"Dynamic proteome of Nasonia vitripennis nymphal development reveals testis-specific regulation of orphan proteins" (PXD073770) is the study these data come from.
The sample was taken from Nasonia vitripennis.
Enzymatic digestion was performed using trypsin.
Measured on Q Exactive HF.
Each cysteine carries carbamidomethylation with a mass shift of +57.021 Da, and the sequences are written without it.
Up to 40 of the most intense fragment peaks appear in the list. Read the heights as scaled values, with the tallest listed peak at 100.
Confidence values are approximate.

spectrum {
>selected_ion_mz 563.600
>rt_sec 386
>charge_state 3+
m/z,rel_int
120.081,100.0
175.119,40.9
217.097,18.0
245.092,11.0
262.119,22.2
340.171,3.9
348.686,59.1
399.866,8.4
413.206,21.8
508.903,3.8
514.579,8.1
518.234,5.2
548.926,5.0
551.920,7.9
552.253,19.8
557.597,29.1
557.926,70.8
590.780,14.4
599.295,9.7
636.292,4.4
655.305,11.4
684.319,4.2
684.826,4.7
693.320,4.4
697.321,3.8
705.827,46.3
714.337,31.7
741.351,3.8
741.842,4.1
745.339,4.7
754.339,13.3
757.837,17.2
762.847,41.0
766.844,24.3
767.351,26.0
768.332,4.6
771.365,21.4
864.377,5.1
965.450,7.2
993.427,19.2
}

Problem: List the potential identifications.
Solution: FNTESREEHNNRR
Reliability: secure

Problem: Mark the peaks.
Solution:
Imm-F	120.081
y1	175.119
b2-17	245.092
b2	262.119
y5-17^2	340.171
y5^2	348.686
y6^2	413.206
y12^3	514.579
int REEH	552.253
precursor-18^3	557.597
precursor-17^3	557.926
y9-17^2	590.780
y9^2	599.295
y10-17^2	655.305
y11-17^2	705.827
y11^2	714.337
b12^2	757.837
y12-17^2	762.847
y12^2	771.365
b7	864.377
b8	993.427